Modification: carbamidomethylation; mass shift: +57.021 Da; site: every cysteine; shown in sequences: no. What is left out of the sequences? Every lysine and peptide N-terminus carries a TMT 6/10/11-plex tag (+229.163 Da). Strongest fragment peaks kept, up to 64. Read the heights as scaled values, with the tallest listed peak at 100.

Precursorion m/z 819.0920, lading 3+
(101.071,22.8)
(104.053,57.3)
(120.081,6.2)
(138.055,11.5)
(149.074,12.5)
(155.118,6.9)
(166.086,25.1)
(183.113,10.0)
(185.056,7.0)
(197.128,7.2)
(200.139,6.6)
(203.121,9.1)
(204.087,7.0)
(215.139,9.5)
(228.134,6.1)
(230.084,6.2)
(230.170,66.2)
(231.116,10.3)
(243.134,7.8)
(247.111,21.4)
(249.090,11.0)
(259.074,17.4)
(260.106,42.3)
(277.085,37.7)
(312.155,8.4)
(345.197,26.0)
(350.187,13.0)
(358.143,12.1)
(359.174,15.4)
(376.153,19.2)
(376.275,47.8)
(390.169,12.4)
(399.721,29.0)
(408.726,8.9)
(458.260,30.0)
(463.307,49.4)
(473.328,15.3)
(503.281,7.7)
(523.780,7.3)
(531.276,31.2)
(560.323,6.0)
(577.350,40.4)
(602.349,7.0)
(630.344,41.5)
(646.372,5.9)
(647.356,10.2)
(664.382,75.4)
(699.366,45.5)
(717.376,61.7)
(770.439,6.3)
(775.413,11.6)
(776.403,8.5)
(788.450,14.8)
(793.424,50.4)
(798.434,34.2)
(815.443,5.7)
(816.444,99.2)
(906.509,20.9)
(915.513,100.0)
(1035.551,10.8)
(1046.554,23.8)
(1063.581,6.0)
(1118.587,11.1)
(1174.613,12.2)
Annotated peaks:
* 376.28 = y1 +K
* 463.31 = y2 +S
* 577.35 = y3 +N
* 664.38 = y4 +S
* 793.42 = y5 +E
* 906.51 = y6 +L
* 1035.55 = y7 +E
* 345.20 = b1 +D
* 531.28 = b2 +W
* 630.34 = b3 +V
* 717.38 = b4 +S
* 816.44 = b5 +V
* 915.51 = b6 +V
* 1046.55 = b7 +M
* 1174.61 = b8 +Q
* 560.32 = y3-NH3
* 646.37 = y4-H2O
* 647.36 = y4-NH3
* 775.41 = y5-H2O
* 776.40 = y5-NH3
* 1118.59 = y8-CH4SO
* 699.37 = b4-H2O
* 798.43 = b5-H2O
* 503.28 = a2
* 602.35 = a3
* 788.45 = a5
* 200.14 = int. QV-CO
* 203.12 = int. VM-CO
* 215.14 = int. EL-CO
* 228.13 = int. QV
* 231.12 = int. VM
* 243.13 = int. EL
* 247.11 = int. VM[Oxidation]
* 249.09 = int. M[Oxidation]E-CO
* 259.07 = int. M[Oxidation]E-H2O
* 260.11 = int. MQ
* 277.09 = int. M[Oxidation]E
* 358.14 = int. VM[Oxidation]E-H2O
* 359.17 = int. VMQ
* 376.15 = int. VM[Oxidation]E
* 390.17 = int. M[Oxidation]EL
* 101.07 = imm. Q
* 104.05 = imm. M
* 230.17 = tag ion
ID: DWVSVVMQVM[Oxidation]ELESNSK
Assignment confidence: 99%
Modifications: oxidation on M10
Elemental formula: C101[13C]8H177N23[15N]2O34S2
Matched intensity: 84%
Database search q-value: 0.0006
Taxon: Homo sapiens
Neutral mass: 2454.254 Da

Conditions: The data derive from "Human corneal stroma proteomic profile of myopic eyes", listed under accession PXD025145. The origin of the sample is Homo sapiens. Sample conditions: run type: fraction series; material: corneal stroma tissue (surgical lenticule); clinical group: myopia; tmt channels: low myopia (3 pools) and high myopia (3 pools); fraction: fraction 14. The digest was prepared with trypsin. How were the spectra acquired? On Q Exactive, using HCD.